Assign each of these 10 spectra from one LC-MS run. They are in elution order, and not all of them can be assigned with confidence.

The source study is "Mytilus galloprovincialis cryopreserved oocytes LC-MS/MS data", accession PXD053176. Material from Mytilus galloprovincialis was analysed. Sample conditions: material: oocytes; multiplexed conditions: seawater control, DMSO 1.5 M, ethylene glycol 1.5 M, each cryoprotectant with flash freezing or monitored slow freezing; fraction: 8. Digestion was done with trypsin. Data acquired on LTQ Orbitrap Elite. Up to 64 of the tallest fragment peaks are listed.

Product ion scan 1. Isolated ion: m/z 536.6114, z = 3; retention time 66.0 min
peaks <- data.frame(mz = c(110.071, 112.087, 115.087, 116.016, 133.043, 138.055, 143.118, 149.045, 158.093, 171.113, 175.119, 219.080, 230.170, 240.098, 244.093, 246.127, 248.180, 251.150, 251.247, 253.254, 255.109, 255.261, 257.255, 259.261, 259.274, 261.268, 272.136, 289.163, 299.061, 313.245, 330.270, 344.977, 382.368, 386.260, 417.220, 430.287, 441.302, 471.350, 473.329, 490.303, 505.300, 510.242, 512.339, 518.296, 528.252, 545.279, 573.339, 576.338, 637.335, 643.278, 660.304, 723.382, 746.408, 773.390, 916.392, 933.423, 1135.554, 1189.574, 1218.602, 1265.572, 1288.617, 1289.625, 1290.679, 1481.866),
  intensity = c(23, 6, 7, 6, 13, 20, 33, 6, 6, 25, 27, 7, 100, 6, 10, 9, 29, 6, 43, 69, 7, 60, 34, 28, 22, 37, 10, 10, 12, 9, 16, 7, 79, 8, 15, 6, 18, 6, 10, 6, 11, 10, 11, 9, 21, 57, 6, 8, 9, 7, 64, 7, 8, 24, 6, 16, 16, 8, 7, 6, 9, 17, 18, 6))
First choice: VAM(ox)K(tmt)C(cam)LDQQNR
Reliability: 0.99
Peak annotations: {"112.09": "Imm-R-NH3", "133.04": "Imm-C(cam)", "143.12": "a2", "158.09": "y1-NH3", "171.11": "b2", "175.12": "y1", "230.17": "whole tag", "272.14": "y2-NH3", "289.16": "y2", "417.22": "y3", "528.25": "y4-NH3", "545.28": "y4", "576.34": "int AM(ox)K(tmt)", "637.34": "y8-NH3^2", "643.28": "y5-NH3", "660.30": "y5", "746.41": "int K(tmt)C(cam)LD", "773.39": "y6", "916.39": "y7-NH3", "933.42": "y7", "1290.68": "y8"}

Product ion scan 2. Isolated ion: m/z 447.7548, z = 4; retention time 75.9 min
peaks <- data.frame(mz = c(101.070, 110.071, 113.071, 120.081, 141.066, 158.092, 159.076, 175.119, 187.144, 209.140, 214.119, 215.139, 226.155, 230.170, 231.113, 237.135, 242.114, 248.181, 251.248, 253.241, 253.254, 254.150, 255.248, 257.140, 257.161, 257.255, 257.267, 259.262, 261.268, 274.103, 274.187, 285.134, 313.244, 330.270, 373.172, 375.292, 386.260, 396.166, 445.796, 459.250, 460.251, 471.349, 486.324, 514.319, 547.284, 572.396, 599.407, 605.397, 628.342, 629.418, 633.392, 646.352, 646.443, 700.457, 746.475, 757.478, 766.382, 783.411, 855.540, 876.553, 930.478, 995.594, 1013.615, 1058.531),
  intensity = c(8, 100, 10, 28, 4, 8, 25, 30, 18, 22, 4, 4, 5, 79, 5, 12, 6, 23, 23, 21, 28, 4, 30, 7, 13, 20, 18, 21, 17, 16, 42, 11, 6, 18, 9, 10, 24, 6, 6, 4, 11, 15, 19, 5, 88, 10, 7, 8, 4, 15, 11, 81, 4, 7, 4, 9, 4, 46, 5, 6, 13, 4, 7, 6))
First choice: TGTLK(tmt)QFHVSGEVR
Reliability: 0.99
Peak annotations: {"101.07": "Imm-Q", "110.07": "Imm-H", "120.08": "Imm-F", "141.07": "b2-H2O", "158.09": "y1-NH3", "159.08": "b2", "175.12": "y1", "187.14": "int TL-CO", "209.14": "int HV-CO", "215.14": "int TL", "230.17": "whole tag", "237.14": "int HV", "242.11": "b3-H2O", "257.14": "int FH-CO", "257.16": "y2-NH3", "274.10": "int SGE", "274.19": "y2", "285.13": "int FH", "373.17": "int VSGE", "460.25": "y4", "471.35": "int LK(tmt)", "486.32": "int K(tmt)Q", "547.28": "y5", "572.40": "int TLK(tmt)", "599.41": "int LK(tmt)Q", "628.34": "y6-H2O", "629.42": "int GTLK(tmt)", "633.39": "int K(tmt)QF", "646.35": "y6", "700.46": "int TLK(tmt)Q", "746.48": "int LK(tmt)QF", "766.38": "y7-NH3", "783.41": "y7", "930.48": "y8", "1058.53": "y9"}

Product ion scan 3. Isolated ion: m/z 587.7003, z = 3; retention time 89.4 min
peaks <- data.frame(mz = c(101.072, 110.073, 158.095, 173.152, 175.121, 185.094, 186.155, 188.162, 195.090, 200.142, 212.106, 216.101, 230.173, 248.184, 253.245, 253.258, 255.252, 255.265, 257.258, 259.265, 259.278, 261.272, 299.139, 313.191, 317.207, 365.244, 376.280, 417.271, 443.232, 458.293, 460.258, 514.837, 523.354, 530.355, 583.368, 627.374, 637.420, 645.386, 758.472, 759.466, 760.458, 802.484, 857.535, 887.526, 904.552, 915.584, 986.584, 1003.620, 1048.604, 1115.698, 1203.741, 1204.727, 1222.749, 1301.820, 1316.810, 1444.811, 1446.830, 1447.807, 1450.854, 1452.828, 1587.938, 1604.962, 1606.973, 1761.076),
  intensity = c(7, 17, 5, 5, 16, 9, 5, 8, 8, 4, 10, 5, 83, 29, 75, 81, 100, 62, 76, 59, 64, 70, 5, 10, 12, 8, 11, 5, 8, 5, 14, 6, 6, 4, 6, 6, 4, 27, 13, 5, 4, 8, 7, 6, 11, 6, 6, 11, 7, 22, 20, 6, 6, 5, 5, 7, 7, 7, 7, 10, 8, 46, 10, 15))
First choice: (tmt)-SQISLVSK(tmt)PTSR
Reliability: 0.99
Peak annotations: {"101.07": "Imm-Q", "158.10": "y1-NH3", "175.12": "y1", "230.17": "whole tag", "317.21": "b1", "417.27": "a2", "443.23": "y4-NH3", "460.26": "y4", "530.36": "a3", "627.37": "b4-H2O", "645.39": "b4", "758.47": "b5", "857.54": "b6", "887.53": "y6-NH3", "904.55": "y6", "986.58": "y7-NH3", "1003.62": "y7", "1203.74": "y9", "1301.82": "b8", "1316.81": "y10", "1761.08": "precursor"}

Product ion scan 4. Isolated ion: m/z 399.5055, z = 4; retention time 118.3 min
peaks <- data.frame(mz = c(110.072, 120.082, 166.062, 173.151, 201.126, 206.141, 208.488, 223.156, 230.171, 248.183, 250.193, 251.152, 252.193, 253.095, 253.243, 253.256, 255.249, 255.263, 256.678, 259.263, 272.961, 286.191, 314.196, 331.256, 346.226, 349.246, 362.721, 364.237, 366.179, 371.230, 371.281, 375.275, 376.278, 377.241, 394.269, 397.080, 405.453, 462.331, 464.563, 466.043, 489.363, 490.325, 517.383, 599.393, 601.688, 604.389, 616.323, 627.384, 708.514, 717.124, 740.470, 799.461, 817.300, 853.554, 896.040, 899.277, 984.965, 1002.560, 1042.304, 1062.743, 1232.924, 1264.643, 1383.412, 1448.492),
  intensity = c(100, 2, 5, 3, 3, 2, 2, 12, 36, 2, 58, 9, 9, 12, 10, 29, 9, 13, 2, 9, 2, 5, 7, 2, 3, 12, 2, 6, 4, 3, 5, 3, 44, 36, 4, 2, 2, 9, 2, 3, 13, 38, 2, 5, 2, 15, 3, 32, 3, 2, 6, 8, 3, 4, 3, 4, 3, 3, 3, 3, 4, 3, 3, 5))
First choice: (tmt)-FIHILHDLK(tmt) selected as M+1
Reliability: 0.99
Peak annotations: {"110.07": "Imm-H", "120.08": "Imm-F", "223.16": "int IH-CO", "230.17": "whole tag", "251.15": "int IH", "253.10": "int HD", "314.20": "b3^2", "349.25": "a1", "364.24": "int IHI", "366.18": "int LHD", "371.23": "y4^2", "376.28": "y1", "377.24": "b1", "462.33": "a2", "489.36": "y2", "490.33": "b2", "599.39": "a3", "604.39": "y3", "627.38": "b3", "740.47": "b4", "853.55": "b5"}

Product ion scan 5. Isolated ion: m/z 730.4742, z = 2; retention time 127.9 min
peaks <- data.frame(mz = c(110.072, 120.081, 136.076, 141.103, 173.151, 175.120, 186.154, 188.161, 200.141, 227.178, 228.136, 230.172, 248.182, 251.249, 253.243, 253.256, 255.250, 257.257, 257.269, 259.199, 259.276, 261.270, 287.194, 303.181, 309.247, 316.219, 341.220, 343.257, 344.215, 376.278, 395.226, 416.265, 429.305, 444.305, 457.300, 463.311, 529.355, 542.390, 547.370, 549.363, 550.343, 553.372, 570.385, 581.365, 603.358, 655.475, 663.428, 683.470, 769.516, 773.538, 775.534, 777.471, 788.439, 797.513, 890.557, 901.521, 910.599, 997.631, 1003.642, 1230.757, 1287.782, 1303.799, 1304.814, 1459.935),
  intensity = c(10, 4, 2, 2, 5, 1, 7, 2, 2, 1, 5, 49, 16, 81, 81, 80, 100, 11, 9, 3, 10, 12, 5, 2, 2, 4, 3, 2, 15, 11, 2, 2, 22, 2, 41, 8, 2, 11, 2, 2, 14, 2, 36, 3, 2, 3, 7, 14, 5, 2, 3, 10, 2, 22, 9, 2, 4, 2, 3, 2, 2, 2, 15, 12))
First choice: (tmt)-GGLIINISSK(tmt)
Reliability: 0.75
Peak annotations: {"230.17": "whole tag", "259.20": "a1", "287.19": "b1", "316.22": "a2", "341.22": "int IIN", "344.22": "b2", "376.28": "y1", "429.31": "a3", "457.30": "b3", "463.31": "y2", "542.39": "a4", "550.34": "y3", "570.39": "b4", "655.48": "a5", "663.43": "y4", "683.47": "b5", "769.52": "a6", "777.47": "y5", "797.51": "b6", "890.56": "y6", "910.60": "b7", "997.63": "b8", "1003.64": "y7", "1459.94": "precursor"}

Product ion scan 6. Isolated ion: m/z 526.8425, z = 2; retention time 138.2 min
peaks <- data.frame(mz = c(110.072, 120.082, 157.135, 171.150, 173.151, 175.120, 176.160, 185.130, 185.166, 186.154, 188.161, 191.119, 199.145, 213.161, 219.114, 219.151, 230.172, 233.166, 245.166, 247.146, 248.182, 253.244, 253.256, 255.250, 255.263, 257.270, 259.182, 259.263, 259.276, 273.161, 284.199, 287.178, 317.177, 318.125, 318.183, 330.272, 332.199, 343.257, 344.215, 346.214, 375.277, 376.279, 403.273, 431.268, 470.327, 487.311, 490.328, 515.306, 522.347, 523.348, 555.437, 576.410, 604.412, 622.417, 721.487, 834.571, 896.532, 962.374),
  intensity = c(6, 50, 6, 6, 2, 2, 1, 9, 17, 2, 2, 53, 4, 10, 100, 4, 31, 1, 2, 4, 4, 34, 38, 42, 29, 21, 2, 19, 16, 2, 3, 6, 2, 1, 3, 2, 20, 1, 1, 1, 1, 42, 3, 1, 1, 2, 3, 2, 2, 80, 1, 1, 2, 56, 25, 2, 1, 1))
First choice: FALVVFK(tmt)
Reliability: 0.95
Peak annotations: {"120.08": "Imm-F", "157.14": "int AL-CO", "171.15": "int VV-CO", "185.13": "int AL", "185.17": "int LV-CO", "191.12": "a2", "199.15": "int VV", "213.16": "int LV", "219.11": "b2", "219.15": "int VF-CO", "230.17": "whole tag", "247.15": "int VF", "284.20": "int ALV", "332.20": "b3", "346.21": "int VVF", "376.28": "y1", "403.27": "a4", "431.27": "b4", "523.35": "y2", "622.42": "y3", "721.49": "y4", "834.57": "y5"}

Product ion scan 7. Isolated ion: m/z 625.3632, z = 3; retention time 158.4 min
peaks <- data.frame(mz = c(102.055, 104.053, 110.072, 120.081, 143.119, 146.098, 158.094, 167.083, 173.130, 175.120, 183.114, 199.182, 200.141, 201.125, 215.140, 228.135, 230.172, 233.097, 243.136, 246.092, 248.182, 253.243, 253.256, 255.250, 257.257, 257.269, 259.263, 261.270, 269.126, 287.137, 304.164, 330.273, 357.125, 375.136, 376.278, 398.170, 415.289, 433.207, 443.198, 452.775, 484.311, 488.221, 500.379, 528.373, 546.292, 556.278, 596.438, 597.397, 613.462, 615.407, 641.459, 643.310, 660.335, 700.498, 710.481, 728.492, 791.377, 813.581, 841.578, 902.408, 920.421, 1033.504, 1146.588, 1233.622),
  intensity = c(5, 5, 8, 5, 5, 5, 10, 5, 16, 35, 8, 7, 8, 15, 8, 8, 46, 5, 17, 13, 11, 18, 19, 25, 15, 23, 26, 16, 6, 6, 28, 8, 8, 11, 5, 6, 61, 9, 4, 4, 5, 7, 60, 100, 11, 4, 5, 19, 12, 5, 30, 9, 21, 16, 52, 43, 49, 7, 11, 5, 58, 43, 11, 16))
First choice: K(tmt)GILSLLEMNLEER
Reliability: 0.95
Peak annotations: {"102.06": "Imm-E", "104.05": "Imm-M", "158.09": "y1-NH3", "173.13": "int LS-CO", "175.12": "y1", "183.11": "int LS-H2O", "200.14": "int NL-CO", "201.13": "int LS", "215.14": "int LE-CO", "228.14": "int NL", "230.17": "whole tag", "243.14": "int LE", "246.09": "int MN", "287.14": "y2-NH3", "304.16": "y2", "330.27": "a1", "357.13": "int EMN-H2O", "375.14": "int EMN", "415.29": "b2", "433.21": "y3", "488.22": "int LEMN", "500.38": "a3", "528.37": "b3", "546.29": "y4", "613.46": "a4", "641.46": "b4", "643.31": "y5-NH3", "660.34": "y5", "700.50": "a5", "710.48": "b5-H2O", "728.49": "b5", "791.38": "y6", "813.58": "a6", "841.58": "b6", "902.41": "y7-H2O", "920.42": "y7", "1033.50": "y8", "1146.59": "y9", "1233.62": "y10"}

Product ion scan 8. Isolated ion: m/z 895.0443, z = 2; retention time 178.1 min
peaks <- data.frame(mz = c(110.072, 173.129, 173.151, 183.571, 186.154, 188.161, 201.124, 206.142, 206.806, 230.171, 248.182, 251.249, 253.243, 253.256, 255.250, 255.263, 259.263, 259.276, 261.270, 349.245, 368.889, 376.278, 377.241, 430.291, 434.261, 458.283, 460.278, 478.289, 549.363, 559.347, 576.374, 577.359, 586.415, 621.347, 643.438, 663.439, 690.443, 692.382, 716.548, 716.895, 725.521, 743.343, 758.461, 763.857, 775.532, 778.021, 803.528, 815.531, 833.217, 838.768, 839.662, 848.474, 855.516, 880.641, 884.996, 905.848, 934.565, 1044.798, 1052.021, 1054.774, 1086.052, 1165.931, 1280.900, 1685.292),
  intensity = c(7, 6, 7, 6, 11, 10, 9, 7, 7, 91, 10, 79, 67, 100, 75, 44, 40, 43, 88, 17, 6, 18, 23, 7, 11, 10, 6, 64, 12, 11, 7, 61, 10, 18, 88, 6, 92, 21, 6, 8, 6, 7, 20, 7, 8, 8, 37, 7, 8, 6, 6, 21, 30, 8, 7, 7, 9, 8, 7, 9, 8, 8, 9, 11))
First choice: (tmt)-FTVLLMPN(deam)GPLK(tmt)
Reliability: 0.90
Peak annotations: {"230.17": "whole tag", "349.25": "a1", "376.28": "y1", "377.24": "b1", "460.28": "b2-H2O", "478.29": "b2", "549.36": "a3", "559.35": "b3-H2O", "577.36": "b3", "586.42": "y3", "643.44": "y4", "690.44": "b4", "758.46": "y5", "775.53": "a5", "803.53": "b5", "855.52": "y6", "934.57": "b6"}

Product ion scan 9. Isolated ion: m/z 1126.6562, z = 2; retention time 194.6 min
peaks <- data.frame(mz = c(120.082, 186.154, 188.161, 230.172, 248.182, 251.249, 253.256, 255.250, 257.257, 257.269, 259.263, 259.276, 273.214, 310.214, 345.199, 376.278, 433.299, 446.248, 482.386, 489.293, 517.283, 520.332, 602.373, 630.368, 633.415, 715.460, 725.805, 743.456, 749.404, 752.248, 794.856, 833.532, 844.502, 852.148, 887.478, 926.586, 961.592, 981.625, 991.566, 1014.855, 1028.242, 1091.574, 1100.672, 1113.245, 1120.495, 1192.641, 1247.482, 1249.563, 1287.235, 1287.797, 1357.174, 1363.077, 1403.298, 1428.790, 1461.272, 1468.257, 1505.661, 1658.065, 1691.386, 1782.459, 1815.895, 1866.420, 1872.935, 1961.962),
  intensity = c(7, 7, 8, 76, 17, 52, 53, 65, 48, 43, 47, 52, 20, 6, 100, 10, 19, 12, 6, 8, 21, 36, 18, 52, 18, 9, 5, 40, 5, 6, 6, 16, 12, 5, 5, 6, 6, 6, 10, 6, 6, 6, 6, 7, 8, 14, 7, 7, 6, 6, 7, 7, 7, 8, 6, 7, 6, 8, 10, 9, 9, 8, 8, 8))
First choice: (tmt)-N(deam)TALLTFSNVQSLISGK(tmt)
Reliability: 0.99
Peak annotations: {"120.08": "Imm-F", "230.17": "whole tag", "345.20": "b1", "376.28": "y1", "433.30": "y2", "446.25": "b2", "489.29": "a3", "517.28": "b3", "520.33": "y3", "602.37": "a4", "630.37": "b4", "633.42": "y4", "715.46": "a5", "743.46": "b5", "833.53": "y6", "844.50": "b6", "961.59": "y7", "991.57": "b7", "1192.64": "b9"}

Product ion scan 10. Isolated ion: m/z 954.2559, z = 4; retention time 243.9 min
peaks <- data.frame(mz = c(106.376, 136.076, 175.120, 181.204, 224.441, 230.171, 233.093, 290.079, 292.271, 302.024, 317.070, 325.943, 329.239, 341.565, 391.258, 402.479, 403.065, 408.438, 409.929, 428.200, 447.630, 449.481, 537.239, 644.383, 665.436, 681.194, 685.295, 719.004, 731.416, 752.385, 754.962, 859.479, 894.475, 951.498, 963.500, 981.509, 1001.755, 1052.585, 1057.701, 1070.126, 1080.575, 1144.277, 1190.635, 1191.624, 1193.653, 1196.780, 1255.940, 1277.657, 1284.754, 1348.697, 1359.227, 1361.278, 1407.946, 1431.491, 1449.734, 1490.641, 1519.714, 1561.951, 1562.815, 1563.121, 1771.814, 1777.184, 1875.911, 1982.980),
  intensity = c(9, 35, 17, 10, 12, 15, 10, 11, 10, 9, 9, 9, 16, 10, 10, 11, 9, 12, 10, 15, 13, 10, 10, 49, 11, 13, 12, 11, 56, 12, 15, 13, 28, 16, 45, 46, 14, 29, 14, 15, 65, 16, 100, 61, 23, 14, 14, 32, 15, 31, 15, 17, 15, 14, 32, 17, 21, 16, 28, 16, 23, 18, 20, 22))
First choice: (tmt)-VLSN(deam)SYSVLLGNTATLEC(cam)VITASPAASIVQWYR
Reliability: 0.85
Peak annotations: {"136.08": "Imm-Y", "175.12": "y1", "230.17": "whole tag", "290.08": "int EC(cam)", "329.24": "b1", "644.38": "b4", "731.42": "b5", "894.48": "b6", "951.50": "y7", "963.50": "b7-H2O", "981.51": "b7", "1052.59": "a8", "1080.58": "b8", "1190.64": "y10", "1193.65": "b9", "1277.66": "y11", "1348.70": "y12", "1359.23": "y25-NH3^2", "1449.73": "y13", "1562.82": "y14"}